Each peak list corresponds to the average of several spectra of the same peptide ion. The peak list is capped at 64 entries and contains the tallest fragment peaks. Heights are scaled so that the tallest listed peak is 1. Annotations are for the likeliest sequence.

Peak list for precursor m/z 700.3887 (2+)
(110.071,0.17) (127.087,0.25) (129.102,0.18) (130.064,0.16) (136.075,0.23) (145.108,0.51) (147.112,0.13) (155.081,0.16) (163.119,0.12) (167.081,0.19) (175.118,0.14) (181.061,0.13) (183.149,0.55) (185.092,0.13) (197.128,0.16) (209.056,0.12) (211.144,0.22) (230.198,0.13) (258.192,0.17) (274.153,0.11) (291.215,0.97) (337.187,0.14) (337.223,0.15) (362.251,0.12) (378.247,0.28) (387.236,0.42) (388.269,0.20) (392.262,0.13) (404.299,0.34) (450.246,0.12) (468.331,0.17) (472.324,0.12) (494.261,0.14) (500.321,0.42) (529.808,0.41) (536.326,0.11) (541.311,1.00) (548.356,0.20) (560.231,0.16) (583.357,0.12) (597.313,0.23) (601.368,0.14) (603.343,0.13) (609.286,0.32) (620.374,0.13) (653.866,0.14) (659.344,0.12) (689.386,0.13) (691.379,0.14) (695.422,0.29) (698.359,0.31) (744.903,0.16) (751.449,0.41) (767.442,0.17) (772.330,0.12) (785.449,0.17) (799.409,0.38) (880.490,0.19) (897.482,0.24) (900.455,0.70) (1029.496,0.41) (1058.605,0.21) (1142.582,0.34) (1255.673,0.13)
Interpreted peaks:
- 175.12: y(1)
- 450.25: y(3)
- 597.31: y(4)
- 698.36: y(5)
- 799.41: y(6)
- 900.46: y(7)
- 1029.50: y(8)
- 1142.58: y(9)
- 258.19: b(1)
- 500.32: b(3)
- 601.37: b(4)
- 583.36: b(4)-18
- 785.45: b(6)-18
- 230.20: a(1)
- 472.32: a(3)
- 691.38: parent-18^2+
- 145.11: cleaved tag
Ranked matches: {"(itraq4)-ILETTTFFQR": 0.99}
Molecular formula: C62[13C]3H102N15[15N]O18; Theoretical neutral mass: 1398.7629 Da; Share of listed intensity explained: 29%

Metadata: Sample organism: Plasmodium falciparum. Dissociation method: HCD.